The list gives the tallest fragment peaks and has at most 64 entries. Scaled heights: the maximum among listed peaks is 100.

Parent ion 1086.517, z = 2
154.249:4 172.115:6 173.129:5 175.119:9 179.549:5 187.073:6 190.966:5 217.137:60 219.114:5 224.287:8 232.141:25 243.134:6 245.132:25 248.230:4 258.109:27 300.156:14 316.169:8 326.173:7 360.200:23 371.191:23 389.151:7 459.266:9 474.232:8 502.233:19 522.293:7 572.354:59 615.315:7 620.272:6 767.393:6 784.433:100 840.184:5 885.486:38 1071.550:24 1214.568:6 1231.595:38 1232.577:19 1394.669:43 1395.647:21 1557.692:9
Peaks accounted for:
175.12: y1
232.14: y2
360.20: y3
459.27: y4
572.35: y5
784.43: y7
885.49: y8
1071.55: y9
1231.60: y10
1394.67: y11
245.13: b2
316.17: b3
502.23: b5
615.32: b6
767.39: y7-NH3
1214.57: y10-NH3
217.14: a2
187.07: GE internal
243.13: EL internal
258.11: AGE internal
300.16: GEL internal
326.17: PDL internal
371.19: LAGE internal
Matches:
1. MLAGELYYC[Carbamidomethyl]WTPDLVQGR - 99%
Elemental formula: C98H146N24O28S2; Calculated monoisotopic mass: 2171.0180 Da; Intensity explained: 82%; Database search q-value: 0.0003; Observed mass: 2171.019 Da; Order not fixed by the main ion series: M1-L2, G4-E5, P12-D13

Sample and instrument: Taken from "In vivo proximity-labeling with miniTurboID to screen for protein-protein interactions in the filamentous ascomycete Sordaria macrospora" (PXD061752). Biological source: Sordaria macrospora. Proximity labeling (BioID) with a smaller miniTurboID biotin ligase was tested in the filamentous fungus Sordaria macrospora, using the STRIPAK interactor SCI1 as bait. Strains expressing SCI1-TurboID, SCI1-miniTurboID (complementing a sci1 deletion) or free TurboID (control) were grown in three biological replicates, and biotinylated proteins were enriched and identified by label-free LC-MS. Protease used: trypsin. MS used: Q Exactive HF. Multiply charged fragments may be listed at their singly charged m/z, since the data were charge-deconvoluted.